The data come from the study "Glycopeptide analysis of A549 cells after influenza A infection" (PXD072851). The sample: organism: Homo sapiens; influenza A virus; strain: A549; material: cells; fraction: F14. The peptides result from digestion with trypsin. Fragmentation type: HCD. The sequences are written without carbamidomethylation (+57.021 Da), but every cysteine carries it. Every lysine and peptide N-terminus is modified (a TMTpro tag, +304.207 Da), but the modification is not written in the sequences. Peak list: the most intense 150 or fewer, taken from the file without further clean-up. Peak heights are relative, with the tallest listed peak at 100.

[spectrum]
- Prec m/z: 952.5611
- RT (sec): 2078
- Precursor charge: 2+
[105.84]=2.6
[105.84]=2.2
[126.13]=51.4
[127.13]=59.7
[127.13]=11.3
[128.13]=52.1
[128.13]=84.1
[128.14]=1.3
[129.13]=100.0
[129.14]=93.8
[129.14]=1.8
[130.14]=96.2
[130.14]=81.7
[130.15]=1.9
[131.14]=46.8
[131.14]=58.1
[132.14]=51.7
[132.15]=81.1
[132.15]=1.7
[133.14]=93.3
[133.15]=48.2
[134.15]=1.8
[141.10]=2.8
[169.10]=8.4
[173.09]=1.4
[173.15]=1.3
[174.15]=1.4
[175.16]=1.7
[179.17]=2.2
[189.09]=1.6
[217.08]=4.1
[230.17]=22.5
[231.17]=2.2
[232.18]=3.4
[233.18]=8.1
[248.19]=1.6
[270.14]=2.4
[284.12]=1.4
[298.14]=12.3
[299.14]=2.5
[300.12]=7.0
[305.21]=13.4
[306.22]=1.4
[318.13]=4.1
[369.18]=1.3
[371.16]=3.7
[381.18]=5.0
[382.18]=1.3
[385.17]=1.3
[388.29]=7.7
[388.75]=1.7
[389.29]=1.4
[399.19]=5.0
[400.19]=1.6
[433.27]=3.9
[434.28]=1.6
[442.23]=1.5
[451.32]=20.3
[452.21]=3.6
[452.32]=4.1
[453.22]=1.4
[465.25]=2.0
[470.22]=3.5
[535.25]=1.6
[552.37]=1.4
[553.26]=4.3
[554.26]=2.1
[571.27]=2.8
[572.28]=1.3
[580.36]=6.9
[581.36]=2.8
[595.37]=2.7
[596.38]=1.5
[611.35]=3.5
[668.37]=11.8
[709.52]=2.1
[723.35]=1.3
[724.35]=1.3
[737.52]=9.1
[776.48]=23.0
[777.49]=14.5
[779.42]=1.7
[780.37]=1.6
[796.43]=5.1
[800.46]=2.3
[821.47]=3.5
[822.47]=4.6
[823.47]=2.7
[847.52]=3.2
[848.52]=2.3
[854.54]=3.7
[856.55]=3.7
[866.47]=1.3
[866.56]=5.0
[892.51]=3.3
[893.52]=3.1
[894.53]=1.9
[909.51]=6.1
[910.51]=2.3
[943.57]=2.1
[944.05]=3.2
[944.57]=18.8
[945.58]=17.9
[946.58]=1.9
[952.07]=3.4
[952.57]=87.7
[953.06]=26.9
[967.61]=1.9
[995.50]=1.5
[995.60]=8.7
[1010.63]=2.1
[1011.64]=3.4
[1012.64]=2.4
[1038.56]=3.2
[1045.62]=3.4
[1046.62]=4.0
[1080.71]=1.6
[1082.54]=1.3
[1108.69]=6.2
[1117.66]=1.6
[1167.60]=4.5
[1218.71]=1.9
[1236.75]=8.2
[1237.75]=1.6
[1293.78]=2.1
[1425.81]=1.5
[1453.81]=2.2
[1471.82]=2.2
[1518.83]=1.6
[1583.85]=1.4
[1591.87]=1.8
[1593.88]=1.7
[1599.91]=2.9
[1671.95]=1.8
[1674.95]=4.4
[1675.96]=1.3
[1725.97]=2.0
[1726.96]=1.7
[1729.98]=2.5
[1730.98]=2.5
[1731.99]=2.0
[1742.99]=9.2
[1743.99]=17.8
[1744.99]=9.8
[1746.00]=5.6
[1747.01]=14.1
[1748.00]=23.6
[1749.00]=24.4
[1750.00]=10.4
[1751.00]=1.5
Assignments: 129.13 (reporter), 130.14 (reporter), 129.14 (reporter), 133.14 (reporter), 952.57 (precursor^2), 128.13 (reporter), 130.14 (reporter), 132.15 (reporter), 127.13 (reporter), 131.14 (reporter), 128.13 (reporter), 132.14 (reporter), 126.13 (reporter), 133.15 (reporter), 131.14 (reporter), 953.06 (precursor^2 isotope), 451.32 (y1), 305.21 (whole tag), 668.37 (y3), 127.13 (reporter), 737.52 (b1), 995.60 (b3), 1236.75 (b5), 1108.69 (b4), 909.51 (y5), 796.43 (y4), 866.56 (b2), 1167.60 (y7), 452.32 (y1 isotope), 611.35 (y2), 1038.56 (y6), 910.51 (y5 isotope), 1453.81 (b7), 1293.78 (b6), 709.52 (a1), 967.61 (a3), 130.15 (reporter), 129.14 (reporter), 134.15 (reporter), 132.15 (reporter), 1237.75 (b5 isotope), 1425.81 (a7), 306.22 (whole tag isotope), 128.14 (reporter)
Candidate: KEELQGCK, probability 99%
Modifications: only the fixed ones
Calculated mass: 1903.1019 Da
Share of listed intensity explained: 73%
Backbone bonds with an ion: 7 of 7
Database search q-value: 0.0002
Order not fixed by the main ion series: none